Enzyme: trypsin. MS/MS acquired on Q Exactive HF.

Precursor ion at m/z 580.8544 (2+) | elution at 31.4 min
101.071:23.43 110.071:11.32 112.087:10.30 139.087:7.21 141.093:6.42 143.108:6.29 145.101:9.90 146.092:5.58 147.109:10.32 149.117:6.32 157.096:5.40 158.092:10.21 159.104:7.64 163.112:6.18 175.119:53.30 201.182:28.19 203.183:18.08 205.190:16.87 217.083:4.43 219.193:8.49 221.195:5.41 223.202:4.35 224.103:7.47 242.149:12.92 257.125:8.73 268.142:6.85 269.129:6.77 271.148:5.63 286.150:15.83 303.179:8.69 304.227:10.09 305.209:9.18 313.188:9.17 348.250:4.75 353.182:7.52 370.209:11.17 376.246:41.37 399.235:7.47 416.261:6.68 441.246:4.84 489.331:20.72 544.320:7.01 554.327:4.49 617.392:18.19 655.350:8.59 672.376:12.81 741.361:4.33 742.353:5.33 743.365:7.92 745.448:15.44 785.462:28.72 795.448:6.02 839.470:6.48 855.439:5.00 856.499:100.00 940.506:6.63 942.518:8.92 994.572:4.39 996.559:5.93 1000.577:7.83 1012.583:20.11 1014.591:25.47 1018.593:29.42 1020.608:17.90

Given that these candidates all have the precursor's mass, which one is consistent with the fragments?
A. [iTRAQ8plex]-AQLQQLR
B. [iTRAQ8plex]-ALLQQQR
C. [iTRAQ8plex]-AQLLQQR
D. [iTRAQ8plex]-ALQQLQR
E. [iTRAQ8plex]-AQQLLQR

The peptide is [iTRAQ8plex]-ALQQLQR (D). Matched b and y ions by option: 7 for A, 6 for B, 6 for C, 10 for D and 6 for E.

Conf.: high
Fragment assignments: Q immonium 101.071, R-NH3 immonium 112.087, y1-NH3 158.092, y1 175.119, y2-NH3 286.150, y2 303.179, a1 348.250, int(LQQ) 370.209, b1 376.246, y3-NH3 399.235, y3 416.261, b2 489.331, y4 544.320, b3 617.392, y5-NH3 655.350, y5 672.376, b4 745.448, y6 785.462